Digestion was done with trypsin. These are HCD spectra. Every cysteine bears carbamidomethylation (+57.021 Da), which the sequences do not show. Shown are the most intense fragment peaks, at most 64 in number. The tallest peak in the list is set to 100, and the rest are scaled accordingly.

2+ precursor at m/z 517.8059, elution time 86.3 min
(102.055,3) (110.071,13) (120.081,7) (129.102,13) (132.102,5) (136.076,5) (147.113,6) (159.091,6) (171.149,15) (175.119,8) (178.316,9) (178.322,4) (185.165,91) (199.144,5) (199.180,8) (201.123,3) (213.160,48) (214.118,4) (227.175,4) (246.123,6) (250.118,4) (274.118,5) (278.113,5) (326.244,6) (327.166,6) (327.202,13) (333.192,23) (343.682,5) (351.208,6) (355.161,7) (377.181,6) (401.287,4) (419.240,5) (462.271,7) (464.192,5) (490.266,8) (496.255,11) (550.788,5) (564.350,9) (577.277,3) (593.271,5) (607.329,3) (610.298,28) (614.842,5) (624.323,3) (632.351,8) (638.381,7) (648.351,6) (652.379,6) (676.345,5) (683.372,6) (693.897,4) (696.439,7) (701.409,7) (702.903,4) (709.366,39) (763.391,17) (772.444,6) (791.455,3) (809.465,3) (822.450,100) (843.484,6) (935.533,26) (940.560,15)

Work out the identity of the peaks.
{"147.113": "y(1) +K", "333.192": "y(2) +W", "496.255": "y(3) +Y", "610.298": "y(4) +N", "709.366": "y(5) +V", "822.450": "y(6) +L", "935.533": "y(7) +L", "213.160": "b(2) +VL", "326.244": "b(3) +L", "129.102": "y(1)-H2O", "593.271": "y(4)-NH3", "185.165": "a(2)", "199.180": "internal LL-CO", "214.118": "internal VN", "227.175": "internal LL", "250.118": "internal NY-CO", "278.113": "internal NY", "327.202": "internal LVN", "377.181": "internal VNY", "464.192": "internal NYW", "490.266": "internal LVNY", "136.076": "Y immonium", "159.091": "W immonium"}

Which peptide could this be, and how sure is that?
VLLVNYWK
ID confidence: confident
Other candidates: -
Probable second peptide in the scan: VVLDNYHSGIQAAHYLLR [z=4] - y(1) 175.119, b(2) 199.144, y(3) 401.287, y(4) 564.350, y(5) 701.409, y(6) 772.444, y(7) 843.484